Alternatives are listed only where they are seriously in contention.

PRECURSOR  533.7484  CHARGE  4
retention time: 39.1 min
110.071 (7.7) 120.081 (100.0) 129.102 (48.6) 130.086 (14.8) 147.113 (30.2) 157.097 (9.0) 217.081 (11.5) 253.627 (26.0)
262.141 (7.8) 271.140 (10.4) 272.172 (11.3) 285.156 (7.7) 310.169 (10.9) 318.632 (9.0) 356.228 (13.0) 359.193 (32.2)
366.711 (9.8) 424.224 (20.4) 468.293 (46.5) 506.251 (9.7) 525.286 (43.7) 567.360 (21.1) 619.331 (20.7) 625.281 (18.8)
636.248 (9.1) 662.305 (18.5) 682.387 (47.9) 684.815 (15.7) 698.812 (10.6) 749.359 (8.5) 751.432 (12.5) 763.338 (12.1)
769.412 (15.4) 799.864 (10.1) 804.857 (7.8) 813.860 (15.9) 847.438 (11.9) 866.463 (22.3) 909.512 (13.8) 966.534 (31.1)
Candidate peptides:
1. FGC(+57.02)RDPVRTC(+57.02)FETFPDK: firm
PTMs: carbamidomethylation on C3 and carbamidomethylation on C10
Theoretical neutral mass: 2130.9615 Da
Share of listed intensity explained: 42%
Cleavages seen: 9 of 16
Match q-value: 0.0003
Identified fragments: 120.081 is imm F; 129.102 is y1-H2O; 130.086 is y1-NH3; 147.113 is y1; 262.141 is y2; 318.632 is b5++; 359.193 is y3; 625.281 is b10++; 636.248 is b5; 662.305 is y16+++; 698.812 is b11++; 763.338 is b12++; 804.857 is b13-H2O++; 813.860 is b13++
Probable second peptide in the scan: VGGGIDVPVPR, charge 2, m/z 533.30; its peaks: 157.097 is b2; 271.140 is b4; 272.172 is y2; 468.293 is y4; 567.360 is y5; 682.387 is y6; 909.512 is y9; 966.534 is y10

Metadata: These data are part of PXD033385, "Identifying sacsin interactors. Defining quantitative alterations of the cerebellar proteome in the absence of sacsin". Organisms in this study: Homo sapiens and Mus musculus. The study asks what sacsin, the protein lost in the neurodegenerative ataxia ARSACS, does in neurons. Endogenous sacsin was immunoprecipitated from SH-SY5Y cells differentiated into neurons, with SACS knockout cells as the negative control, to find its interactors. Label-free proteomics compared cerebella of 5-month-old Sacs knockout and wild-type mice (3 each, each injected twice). Sample details: strain: C57BL/6; material: cerebellum; genotype: wild type; extract: whole tissue lysate (8 M urea); method: Orbitrap Exploris 480. The enzyme used for digestion was trypsin. Peptide fragmentation: HCD.